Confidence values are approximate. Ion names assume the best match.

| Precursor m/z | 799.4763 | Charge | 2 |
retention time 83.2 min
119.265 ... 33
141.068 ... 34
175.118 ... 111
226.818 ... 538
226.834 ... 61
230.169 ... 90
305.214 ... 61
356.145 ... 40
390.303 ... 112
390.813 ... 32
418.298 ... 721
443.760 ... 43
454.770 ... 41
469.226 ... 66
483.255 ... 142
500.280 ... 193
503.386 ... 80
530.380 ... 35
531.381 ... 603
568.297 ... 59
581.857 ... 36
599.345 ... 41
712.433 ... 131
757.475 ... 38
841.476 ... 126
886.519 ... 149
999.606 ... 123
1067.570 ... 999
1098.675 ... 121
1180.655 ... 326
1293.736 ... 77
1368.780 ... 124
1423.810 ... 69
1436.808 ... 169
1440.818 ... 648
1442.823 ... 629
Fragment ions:
y1+	175.118
y4+	500.280
y5+	599.345
y6+	712.433
y7+	841.476
y9+	1067.570
y10+	1180.655
b1+	418.298
b2+	531.381
b4+	757.475
b5+	886.519
b6+	999.606
b7+	1098.675
y4-NH3+	483.255
a1+	390.303
a2+	503.386
int. PEE	356.145
int. IPEE	469.226
int. PEELV	568.297
cleaved tag	305.214
Proposed peptide: [+304.2071]-LIPEELVPVQ[+0.9840]R
Est. probability: 0.95
Modifications: a TMTpro tag on the N-terminus and deamidation on Q10 | Theoretical neutral mass: 1596.9411 Da | Error: -1.9 ppm | Share of listed intensity explained: 61% | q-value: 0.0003 | Order not fixed by the main ion series: P3-E4, P8-Q10

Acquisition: Cleaved with trypsin. Instrument = Orbitrap Fusion Lumos.